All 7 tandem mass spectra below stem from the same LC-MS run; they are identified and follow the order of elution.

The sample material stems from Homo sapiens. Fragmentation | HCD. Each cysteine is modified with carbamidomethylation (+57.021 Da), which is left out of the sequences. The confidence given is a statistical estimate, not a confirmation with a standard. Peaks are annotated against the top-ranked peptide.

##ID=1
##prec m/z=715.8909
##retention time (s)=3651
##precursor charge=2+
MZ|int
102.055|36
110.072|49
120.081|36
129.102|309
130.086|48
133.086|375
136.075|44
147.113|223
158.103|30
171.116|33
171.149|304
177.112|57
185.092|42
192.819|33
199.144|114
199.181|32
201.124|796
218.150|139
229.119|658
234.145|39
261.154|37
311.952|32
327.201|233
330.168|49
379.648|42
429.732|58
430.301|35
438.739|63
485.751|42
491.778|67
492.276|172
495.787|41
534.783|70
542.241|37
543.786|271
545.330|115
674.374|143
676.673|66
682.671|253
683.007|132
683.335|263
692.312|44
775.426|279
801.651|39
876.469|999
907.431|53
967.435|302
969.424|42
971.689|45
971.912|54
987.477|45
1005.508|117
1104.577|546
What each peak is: 147.113 is y(1) +K, 218.150 is y(2) +A, 430.301 is y(4) +LV, 545.330 is y(5) +D, 674.374 is y(6) +E, 775.426 is y(7) +T, 876.469 is y(8) +T, 438.739 is y(8)++, 1005.508 is y(9) +E, 1104.577 is y(10) +V, 327.201 is b(3) +[+42.0106]-GVK, 129.102 is y(1)-H2O, 130.086 is y(1)-NH3, 201.124 is y(2)-NH3, 429.732 is y(8)-H2O++, 543.786 is y(10)-H2O++, 171.116 is a(2), 229.119 is int. VE, 330.168 is int. VET, 102.055 is imm(E)
Rank 1: [+42.0106]-GVKVETTEDLVAK
Probability correct: 95%
Matched intensity: 63%
Bond coverage: 9 of 12
Protein's organism: Homo sapiens
Residues whose order the peaks leave open: G1-K3, L10-V11

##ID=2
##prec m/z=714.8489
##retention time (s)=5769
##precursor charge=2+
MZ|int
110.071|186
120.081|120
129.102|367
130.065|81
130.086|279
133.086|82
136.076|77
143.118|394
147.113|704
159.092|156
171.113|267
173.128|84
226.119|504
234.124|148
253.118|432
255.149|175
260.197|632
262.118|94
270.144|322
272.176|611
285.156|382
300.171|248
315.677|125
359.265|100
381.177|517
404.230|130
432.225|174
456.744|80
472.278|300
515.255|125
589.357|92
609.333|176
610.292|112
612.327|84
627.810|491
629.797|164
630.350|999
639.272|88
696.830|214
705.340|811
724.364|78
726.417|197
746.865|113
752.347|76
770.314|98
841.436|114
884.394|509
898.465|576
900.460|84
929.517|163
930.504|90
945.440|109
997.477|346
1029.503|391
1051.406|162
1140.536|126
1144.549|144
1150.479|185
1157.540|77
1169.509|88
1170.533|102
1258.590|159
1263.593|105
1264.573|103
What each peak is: 147.113 is y(1) +K, 260.197 is y(2) +I, 472.278 is y(4) +PD, 609.333 is y(5) +H, 724.364 is y(6) +D, 884.394 is y(7) +C, 997.477 is y(8) +I, 1144.549 is y(9) +F, 1258.590 is y(10) +N, 629.797 is y(10)++, 171.113 is b(2) +AV, 285.156 is b(3) +N, 432.225 is b(4) +F, 705.340 is b(6) +IC, 1169.509 is b(10), 129.102 is y(1)-H2O, 130.086 is y(1)-NH3, 1264.573 is b(11)-H2O, 143.118 is a(2), 404.230 is a(4), 110.071 is imm(H), 120.081 is imm(F)
Rank 1: AVNFICDHPDIK
Probability correct: 99%
Matched intensity: 43%
Bond coverage: 9 of 11
Protein's organism: Homo sapiens
Residues whose order the peaks leave open: A1-V2, P9-D10

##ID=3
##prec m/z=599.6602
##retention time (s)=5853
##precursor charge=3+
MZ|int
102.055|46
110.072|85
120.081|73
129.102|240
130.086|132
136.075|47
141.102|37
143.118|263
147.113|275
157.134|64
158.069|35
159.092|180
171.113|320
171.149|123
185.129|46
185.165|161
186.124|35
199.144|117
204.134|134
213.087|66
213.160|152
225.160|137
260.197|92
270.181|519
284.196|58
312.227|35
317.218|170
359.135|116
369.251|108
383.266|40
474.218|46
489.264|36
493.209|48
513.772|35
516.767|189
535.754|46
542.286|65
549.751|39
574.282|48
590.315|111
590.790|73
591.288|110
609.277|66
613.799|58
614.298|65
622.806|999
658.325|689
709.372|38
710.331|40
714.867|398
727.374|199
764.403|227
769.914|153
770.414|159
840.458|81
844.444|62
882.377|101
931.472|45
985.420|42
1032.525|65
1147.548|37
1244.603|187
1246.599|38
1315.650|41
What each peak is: 147.113 is y(1) +K, 260.197 is y(2) +I, 591.288 is y(5) +GCN, 844.444 is y(7) +PR, 931.472 is y(8) +S, 1032.525 is y(9) +T, 516.767 is y(9)++, 1147.548 is y(10) +D, 574.282 is y(10)++, 1244.603 is y(11) +P, 622.806 is y(11)++, 1315.650 is y(12) +A, 658.325 is y(12)++, 714.867 is y(13)++ +I, 764.403 is y(14)++ +V, 171.113 is b(2) +GL, 270.181 is b(3) +V, 369.251 is b(4) +V, 129.102 is y(1)-H2O, 130.086 is y(1)-NH3, 613.799 is y(11)-H2O++, 614.298 is y(11)-NH3++, 143.118 is a(2), 157.134 is int. IA-CO, 171.149 is int. VV-CO, 185.129 is int. IA, 185.165 is int. LV-CO, 199.144 is int. VV, 213.087 is int. PD, 213.160 is int. LV, 284.196 is int. VIA, 312.227 is int. LVV, 383.266 is int. VVIA
Rank 1: GLVVIAPDTSPRGCNIK
Probability correct: 99%
Matched intensity: 71%
Bond coverage: 12 of 16
Protein's organism: Homo sapiens
Residues whose order the peaks leave open: G1-L2, P11-R12, G13-N15

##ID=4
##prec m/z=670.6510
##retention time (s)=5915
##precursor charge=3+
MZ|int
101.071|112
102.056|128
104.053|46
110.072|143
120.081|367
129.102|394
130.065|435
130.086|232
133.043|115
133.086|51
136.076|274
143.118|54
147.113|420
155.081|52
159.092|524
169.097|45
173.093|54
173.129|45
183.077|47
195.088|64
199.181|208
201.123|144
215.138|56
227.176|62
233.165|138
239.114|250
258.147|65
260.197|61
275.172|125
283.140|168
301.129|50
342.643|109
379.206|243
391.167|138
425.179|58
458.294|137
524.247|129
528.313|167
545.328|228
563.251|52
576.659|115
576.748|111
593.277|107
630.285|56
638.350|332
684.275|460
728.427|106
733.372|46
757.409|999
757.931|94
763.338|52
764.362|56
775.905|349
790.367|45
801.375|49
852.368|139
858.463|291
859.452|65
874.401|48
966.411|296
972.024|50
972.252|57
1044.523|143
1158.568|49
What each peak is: 147.113 is y(1) +K, 260.197 is y(2) +I, 458.294 is y(4) +PT, 545.328 is y(5) +S, 757.409 is y(7) +PD, 379.206 is y(7)++, 858.463 is y(8) +T, 1044.523 is y(9) +W, 1158.568 is y(10) +N, 239.114 is b(2) +TH, 425.179 is b(4) +GE, 524.247 is b(5) +V, 684.275 is b(6) +C, 342.643 is b(6)++, 391.167 is b(7)++ +P, 852.368 is b(8) +A, 966.411 is b(9) +N, 576.748 is b(10)++ +W, 129.102 is y(1)-H2O, 130.086 is y(1)-NH3, 169.097 is int. PA, 195.088 is int. HG, 215.138 is int. TI, 283.140 is int. PAN, 301.129 is int. NW, 102.056 is imm(E), 110.072 is imm(H), 133.043 is imm(C(cam)), 159.092 is imm(W)
Rank 1: THGEVCPANWTPDSPTIK
Probability correct: 99%
Matched intensity: 60%
Bond coverage: 13 of 17
Protein's organism: Homo sapiens
Residues whose order the peaks leave open: T1-H2, G3-E4, P12-D13, P15-T16

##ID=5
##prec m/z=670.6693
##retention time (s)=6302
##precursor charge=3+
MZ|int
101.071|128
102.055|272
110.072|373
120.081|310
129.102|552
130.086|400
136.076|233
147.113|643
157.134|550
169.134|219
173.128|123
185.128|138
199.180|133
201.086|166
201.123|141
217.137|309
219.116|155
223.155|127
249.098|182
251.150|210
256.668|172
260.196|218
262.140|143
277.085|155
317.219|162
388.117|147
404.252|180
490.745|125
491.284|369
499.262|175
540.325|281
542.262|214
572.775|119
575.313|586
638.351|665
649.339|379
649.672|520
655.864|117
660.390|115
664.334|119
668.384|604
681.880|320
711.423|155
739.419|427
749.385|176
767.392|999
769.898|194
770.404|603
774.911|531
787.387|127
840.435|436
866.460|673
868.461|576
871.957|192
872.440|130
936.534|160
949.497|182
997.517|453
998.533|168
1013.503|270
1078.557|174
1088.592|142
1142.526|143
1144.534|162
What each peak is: 147.113 is y(1) +K, 260.196 is y(2) +L, 317.219 is y(3) +G, 404.252 is y(4) +S, 491.284 is y(5) +S, 638.351 is y(6) +F, 767.392 is y(7) +E, 866.460 is y(8) +V, 1013.503 is y(9) +M[+15.9949], 1142.526 is y(10) +E, 540.325 is b(5), 668.384 is b(6) +Q, 739.419 is b(7) +A, 868.461 is b(8) +E, 997.517 is b(9) +E, 499.262 is b(9)++, 1144.534 is b(10) +M[+15.9949], 572.775 is b(10)++, 129.102 is y(1)-H2O, 130.086 is y(1)-NH3, 749.385 is y(7)-H2O, 949.497 is y(9)-CH4SO, 490.745 is b(9)-NH3++, 711.423 is a(7), 649.339 is p-CH4SO+++, 201.086 is int. AE, 277.085 is int. EM[+15.9949], 101.071 is imm(Q), 102.055 is imm(E), 120.081 is imm(F), 649.672 is p-CH4SO+++ M+1
Rank 1: GLRNVQAEEM[+15.9949]VEFSSGLK
Probability correct: 99%
Matched intensity: 58%
Bond coverage: 13 of 17
Protein's organism: Homo sapiens
Residues whose order the peaks leave open: G1-V5

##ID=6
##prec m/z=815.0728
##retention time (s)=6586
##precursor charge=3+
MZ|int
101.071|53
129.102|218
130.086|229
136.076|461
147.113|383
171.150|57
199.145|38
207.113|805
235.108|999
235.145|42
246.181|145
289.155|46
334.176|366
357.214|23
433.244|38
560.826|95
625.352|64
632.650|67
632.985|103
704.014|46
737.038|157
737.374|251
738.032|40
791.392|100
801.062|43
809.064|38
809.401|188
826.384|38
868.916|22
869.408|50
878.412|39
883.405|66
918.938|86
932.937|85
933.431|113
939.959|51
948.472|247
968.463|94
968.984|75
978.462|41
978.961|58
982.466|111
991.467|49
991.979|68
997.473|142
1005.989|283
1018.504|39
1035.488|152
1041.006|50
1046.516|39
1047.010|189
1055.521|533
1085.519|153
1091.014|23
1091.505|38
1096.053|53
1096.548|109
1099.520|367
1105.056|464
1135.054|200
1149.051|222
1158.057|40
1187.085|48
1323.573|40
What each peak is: 147.113 is y(1) +K, 246.181 is y(2) +V, 560.826 is y(9)++, 625.352 is y(10)++ +E, 948.472 is y(15)++, 1005.989 is y(16)++ +D, 1055.521 is y(17)++ +V, 704.014 is y(17)+++, 1105.056 is y(18)++ +V, 737.038 is y(18)+++, 791.392 is y(19)+++ +Y, 235.108 is b(2) +AY, 334.176 is b(3) +V, 433.244 is b(4) +V, 1323.573 is b(11), 878.412 is b(14)++ +IYR, 978.462 is b(16)++ +SL, 1035.488 is b(17)++ +N, 1099.520 is b(18)++ +Q, 1149.051 is b(19)++ +V, 129.102 is y(1)-H2O, 130.086 is y(1)-NH3, 357.214 is y(3)-NH3, 939.959 is y(15)-NH3++, 997.473 is y(16)-NH3++, 1046.516 is y(17)-H2O++, 1047.010 is y(17)-NH3++, 1096.053 is y(18)-H2O++, 1096.548 is y(18)-NH3++, 869.408 is b(14)-H2O++, 1091.014 is b(18)-NH3++, 207.113 is a(2), 809.064 is p-H2O+++, 809.401 is p-NH3+++, 171.150 is int. VV-CO, 199.145 is int. VV, 101.071 is imm(Q), 136.076 is imm(Y), 737.374 is y(18)+++ M+1, 978.961 is b(16)++ M+1
Rank 1: AYVVDCSNREEIYRSLNQVK
Probability correct: 99%
Matched intensity: 82%
Bond coverage: 12 of 19
Protein's organism: Homo sapiens
Residues whose order the peaks leave open: C6-E10, I12-R14, S15-L16

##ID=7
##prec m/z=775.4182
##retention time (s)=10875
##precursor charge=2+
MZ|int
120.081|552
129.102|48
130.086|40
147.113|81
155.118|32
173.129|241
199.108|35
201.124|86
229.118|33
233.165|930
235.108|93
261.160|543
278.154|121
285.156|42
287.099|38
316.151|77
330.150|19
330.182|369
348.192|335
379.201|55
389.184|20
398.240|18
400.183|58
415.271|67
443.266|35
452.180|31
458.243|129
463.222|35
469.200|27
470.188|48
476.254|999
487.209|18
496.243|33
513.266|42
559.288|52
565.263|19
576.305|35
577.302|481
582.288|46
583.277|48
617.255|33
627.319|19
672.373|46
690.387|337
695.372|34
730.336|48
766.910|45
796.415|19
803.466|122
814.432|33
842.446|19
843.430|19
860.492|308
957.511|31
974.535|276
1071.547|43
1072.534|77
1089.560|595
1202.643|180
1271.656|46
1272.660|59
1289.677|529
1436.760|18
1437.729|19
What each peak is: 147.113 is y(1) +K, 278.154 is y(2) +M, 379.201 is y(3) +T, 476.254 is y(4) +P, 577.302 is y(5) +T, 690.387 is y(6) +L, 803.466 is y(7) +L, 860.492 is y(8) +G, 974.535 is y(9) +N, 1089.560 is y(10) +D, 1202.643 is y(11) +I, 1289.677 is y(12) +S, 261.160 is b(2) +LF, 348.192 is b(3) +S, 576.305 is b(5) +ID, 129.102 is y(1)-H2O, 130.086 is y(1)-NH3, 458.243 is y(4)-H2O, 559.288 is y(5)-H2O, 672.373 is y(6)-H2O, 957.511 is y(9)-NH3, 1071.547 is y(10)-H2O, 1072.534 is y(10)-NH3, 1271.656 is y(12)-H2O, 330.182 is b(3)-H2O, 443.266 is b(4)-H2O, 730.336 is b(7)-NH3, 842.446 is b(8)-H2O, 843.430 is b(8)-NH3, 233.165 is a(2), 766.910 is p-NH3++, 173.129 is int. SI-CO, 199.108 is int. TP, 201.124 is int. SI, 229.118 is int. ID, 235.108 is int. FS, 285.156 is int. NGL, 287.099 is int. DNG, 316.151 is int. SID, 330.150 is int. PTM, 398.240 is int. NGLL, 400.183 is int. IDNG, 463.222 is int. FSID, 120.081 is imm(F), 1272.660 is y(12)-H2O M+1
Rank 1: LFSIDNGLLTPTMK
Probability correct: 99%
Matched intensity: 93%
Bond coverage: 12 of 13
Protein's organism: Homo sapiens
Residues whose order the peaks leave open: L1-F2